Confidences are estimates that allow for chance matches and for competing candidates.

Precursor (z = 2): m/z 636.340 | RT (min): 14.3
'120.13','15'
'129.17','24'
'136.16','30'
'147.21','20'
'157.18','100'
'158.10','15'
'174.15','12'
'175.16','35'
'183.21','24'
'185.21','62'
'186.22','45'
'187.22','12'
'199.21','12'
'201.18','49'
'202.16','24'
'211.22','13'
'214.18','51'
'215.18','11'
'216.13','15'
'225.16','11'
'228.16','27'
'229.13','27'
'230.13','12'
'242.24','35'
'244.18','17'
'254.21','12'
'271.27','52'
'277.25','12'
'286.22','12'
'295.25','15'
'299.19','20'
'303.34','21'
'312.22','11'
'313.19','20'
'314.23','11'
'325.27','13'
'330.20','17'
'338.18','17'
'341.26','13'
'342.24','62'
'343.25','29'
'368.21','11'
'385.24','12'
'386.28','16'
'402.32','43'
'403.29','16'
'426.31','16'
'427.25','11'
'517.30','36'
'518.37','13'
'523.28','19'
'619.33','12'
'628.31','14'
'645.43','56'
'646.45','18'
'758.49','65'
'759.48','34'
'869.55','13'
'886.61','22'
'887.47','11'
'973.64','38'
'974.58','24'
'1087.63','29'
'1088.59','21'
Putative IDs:
- ALNSQLQDVQR (99%)
Modifications: none
Cleavages seen: 9 of 10
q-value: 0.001
Taxon: Apis mellifera
Observed mass: 1270.665 Da
Peptide ends: one end was not made by the enzyme
Order not fixed by the main ion series: A1-L2
Ion assignments: 157.18: a2, 175.16: y1, 185.21: b2, 271.27: a3, 286.22: y2-17, 299.19: b3, 303.34: y2, 368.21: b4-18, 385.24: y3-17, 386.28: b4, 402.32: y3, 403.29: y3 isotope, 517.30: y4, 518.37: y4 isotope, 645.43: y5, 646.45: y5 isotope, 758.49: y6, 759.48: y6 isotope, 869.55: y7-17, 886.61: y7, 887.47: y7 isotope, 973.64: y8, 974.58: y8 isotope, 1087.63: y9, 1088.59: y9 isotope

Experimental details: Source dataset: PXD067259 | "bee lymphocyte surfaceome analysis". The sample originates from Apis mellifera. The digestion used trypsin. The instrument in this experiment was Orbitrap Exploris 240; ions were fragmented by HCD. The fragment scans are low resolution (about ±0.5 m/z).